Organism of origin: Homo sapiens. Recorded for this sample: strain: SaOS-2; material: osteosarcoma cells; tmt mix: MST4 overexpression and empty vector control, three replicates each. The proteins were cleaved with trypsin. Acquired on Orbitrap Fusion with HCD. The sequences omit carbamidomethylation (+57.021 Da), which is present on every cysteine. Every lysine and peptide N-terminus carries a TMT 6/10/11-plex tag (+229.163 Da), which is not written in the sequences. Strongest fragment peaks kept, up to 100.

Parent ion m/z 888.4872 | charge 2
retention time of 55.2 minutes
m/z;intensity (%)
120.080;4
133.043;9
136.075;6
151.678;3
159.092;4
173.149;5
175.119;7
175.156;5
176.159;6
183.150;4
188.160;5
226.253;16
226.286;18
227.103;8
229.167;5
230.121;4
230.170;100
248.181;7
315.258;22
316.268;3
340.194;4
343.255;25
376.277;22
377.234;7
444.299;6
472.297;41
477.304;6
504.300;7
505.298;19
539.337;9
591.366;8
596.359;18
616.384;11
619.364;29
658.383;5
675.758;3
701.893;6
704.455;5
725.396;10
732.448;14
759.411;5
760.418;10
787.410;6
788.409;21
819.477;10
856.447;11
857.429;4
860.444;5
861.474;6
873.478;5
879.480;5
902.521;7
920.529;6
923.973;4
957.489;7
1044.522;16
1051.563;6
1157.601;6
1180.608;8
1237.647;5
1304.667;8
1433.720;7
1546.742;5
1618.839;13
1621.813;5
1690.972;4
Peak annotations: 376.28: y1 | 539.34: y2 | 596.36: y3 | 725.40: y4 | 856.45: y5 | 957.49: y6 | 1044.52: y7 | 1157.60: y8 | 1304.67: y9 | 1433.72: y10 | 343.26: b1 | 472.30: b2 | 619.36: b3 | 732.45: b4 | 819.48: b5 | 920.53: b6 | 1051.56: b7 | 1180.61: b8 | 1237.65: b9 | 902.52: b6-H2O | 315.26: a1 | 444.30: a2 | 591.37: a3 | 704.46: a4 | 879.48: parent-H2O^2+ | 120.08: imm. F | 136.08: imm. Y | 230.17: intact tag
Top candidate: IEFISTMEGYK
Chance of being right: 0.99
Modified residues: only the fixed ones
Precursor mass error: +1.0 ppm
Backbone bonds with an ion: 10 of 10
Organism: Homo sapiens
Stretches of unproven order: none